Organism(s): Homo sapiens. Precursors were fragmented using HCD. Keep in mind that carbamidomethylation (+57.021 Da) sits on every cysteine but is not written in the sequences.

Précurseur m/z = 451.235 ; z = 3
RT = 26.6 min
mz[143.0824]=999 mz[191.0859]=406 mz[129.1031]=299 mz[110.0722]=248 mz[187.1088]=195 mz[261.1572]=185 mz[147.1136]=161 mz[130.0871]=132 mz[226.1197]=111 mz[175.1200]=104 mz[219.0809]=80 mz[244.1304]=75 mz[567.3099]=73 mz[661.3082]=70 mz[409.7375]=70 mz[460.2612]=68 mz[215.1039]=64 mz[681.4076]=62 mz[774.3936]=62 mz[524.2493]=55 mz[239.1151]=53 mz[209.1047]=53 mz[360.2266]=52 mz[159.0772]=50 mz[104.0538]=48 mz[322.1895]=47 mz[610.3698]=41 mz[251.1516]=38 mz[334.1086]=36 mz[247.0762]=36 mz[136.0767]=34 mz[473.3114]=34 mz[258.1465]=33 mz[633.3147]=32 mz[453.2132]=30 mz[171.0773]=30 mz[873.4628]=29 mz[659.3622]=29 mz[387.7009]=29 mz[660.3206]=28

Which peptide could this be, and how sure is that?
{"SMDVTHAHLVNK": "99%"}

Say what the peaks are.
y1+ 147.1136, y2+ 261.1572, y3+ 360.2266, y4+ 473.3114, y5+ 610.3698, y6+ 681.4076, y7++ 409.7375, y8++ 460.2612, y10++ 567.3099, b2+ 219.0809, b3+ 334.1086, y1-H2O+ 129.1031, y1-NH3+ 130.0871, y2-NH3+ 244.1304, a2+ 191.0859, int(DV-CO) 187.1088, int(HA) 209.1047, int(DV) 215.1039, int(TH) 239.1151, int(MD) 247.0762, int(HL) 251.1516, int(AHL) 322.1895, int(DVTH) 453.2132, imm. M 104.0538, imm. H 110.0722

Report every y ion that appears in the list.
y1, y2, y3, y4, y5, y6, y7, y8 and y10.